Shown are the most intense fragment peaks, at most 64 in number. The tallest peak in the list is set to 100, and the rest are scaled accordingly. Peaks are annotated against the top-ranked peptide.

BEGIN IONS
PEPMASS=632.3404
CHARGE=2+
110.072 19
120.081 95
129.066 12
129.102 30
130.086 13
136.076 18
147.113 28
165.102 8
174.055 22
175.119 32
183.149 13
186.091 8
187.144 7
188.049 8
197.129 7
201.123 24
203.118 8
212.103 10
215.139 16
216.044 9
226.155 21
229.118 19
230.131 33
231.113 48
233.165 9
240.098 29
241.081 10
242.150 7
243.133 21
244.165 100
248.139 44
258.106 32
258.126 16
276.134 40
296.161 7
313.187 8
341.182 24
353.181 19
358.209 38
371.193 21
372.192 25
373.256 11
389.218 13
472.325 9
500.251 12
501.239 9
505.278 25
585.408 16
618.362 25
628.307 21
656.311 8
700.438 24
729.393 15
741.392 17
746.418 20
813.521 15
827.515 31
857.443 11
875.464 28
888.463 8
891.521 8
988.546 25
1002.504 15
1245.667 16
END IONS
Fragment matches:
* 120.08 = imm. F
* 129.10 = y1-H2O
* 130.09 = y1-NH3
* 147.11 = y1
* 212.10 = NP internal
* 215.14 = LE-CO internal
* 226.16 = y2-H2O
* 240.10 = EQ-H2O internal
* 242.15 = QL internal
* 243.13 = LE internal
* 244.17 = y2
* 248.14 = a2
* 258.11 = EQ internal
* 258.13 = b2-H2O
* 276.13 = b2
* 341.18 = y3-NH3
* 353.18 = LEQ-H2O internal
* 358.21 = y3
* 371.19 = LEQ internal
* 372.19 = b3-NH3
* 389.22 = b3
* 500.25 = b4-H2O
* 501.24 = b4-NH3
* 505.28 = y4
* 618.36 = y5
* 628.31 = b5-H2O
* 729.39 = y6-NH3
* 741.39 = b6-H2O
* 746.42 = y6
* 857.44 = y7-H2O
* 875.46 = y7
* 888.46 = b7-H2O
* 988.55 = y8
* 1002.50 = b8-H2O
First choice: QFLEQLFNPK, 99%
PTMs: none
Molecular formula: C60H90N14O16
Monoisotopic mass: 1262.6659 Da
Mass error: +0.3 ppm
Matched intensity: 65%
Bond coverage: 8 of 9
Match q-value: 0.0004
Neutral mass: 1262.666 Da
Order not fixed by the main ion series: Q1-F2

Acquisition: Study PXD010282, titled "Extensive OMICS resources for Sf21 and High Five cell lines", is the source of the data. Species in the dataset: Spodoptera frugiperda and Trichoplusia ni. Sample conditions: strain: Sf21; material: cells; extract: tryptic peptides, high pH reversed-phase prefractionated; method: MaxQuant Andromeda peak list, HCD FTMS. Peptides were produced with trypsin as the protease. Peaks come from MaxQuant's processed lists, in which most multiply charged fragments are given as 1+.